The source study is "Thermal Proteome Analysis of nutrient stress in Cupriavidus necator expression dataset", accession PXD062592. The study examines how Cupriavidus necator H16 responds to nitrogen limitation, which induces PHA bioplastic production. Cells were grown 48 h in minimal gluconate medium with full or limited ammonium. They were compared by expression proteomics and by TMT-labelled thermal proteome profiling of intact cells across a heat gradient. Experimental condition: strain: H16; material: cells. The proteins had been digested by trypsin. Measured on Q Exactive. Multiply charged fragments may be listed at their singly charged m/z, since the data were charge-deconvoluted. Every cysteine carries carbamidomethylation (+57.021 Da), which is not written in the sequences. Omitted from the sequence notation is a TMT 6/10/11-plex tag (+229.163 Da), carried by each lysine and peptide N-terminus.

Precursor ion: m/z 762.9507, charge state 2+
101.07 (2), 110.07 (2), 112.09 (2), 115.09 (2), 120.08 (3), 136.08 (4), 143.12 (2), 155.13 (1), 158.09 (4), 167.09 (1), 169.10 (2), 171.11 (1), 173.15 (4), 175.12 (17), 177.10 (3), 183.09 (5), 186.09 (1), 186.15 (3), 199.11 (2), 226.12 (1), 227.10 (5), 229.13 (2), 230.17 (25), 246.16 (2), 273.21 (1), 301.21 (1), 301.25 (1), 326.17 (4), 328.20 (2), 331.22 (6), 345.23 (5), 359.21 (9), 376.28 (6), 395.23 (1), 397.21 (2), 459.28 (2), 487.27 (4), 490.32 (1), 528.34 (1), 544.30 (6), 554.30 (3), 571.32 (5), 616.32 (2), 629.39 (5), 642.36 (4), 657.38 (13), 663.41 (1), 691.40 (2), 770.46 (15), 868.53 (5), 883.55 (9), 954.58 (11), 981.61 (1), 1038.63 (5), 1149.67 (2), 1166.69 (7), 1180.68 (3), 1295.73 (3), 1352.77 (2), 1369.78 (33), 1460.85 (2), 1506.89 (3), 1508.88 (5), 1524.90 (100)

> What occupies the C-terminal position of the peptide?
Arginine, symbol R.

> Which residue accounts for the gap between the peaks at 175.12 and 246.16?
Gap 71.04: alanine (A), residue mass 71.04.

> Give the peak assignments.
y1 175.12; y2 246.16; y3 345.23; y5 571.32; y6 642.36; y8 868.53; y9 981.61; y10 1038.63; y11 1166.69; b1 359.21; b2 487.27; b3 544.30; b4 657.38; b5 770.46; b6 883.55; b7 954.58; b9 1180.68; y1-17 158.09; y2-17 229.13; y3-17 328.20; y5-17 554.30; y11-17 1149.67; a1 331.22; a2 459.28; a4 629.39; precursor 1524.90; internal PEV 326.17; internal APEV 397.21; imm(Q) 101.07; imm(R-17) 112.09; whole tag 230.17

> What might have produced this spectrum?
EQGLILAPEVAR [99%]

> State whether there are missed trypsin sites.
None were missed.

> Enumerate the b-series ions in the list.
b1, b2, b3, b4, b5, b6, b7 and b9.

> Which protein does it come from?
LysR family transcriptional regulator (H16_A1020, Q0KCV9), residues 203 to 214.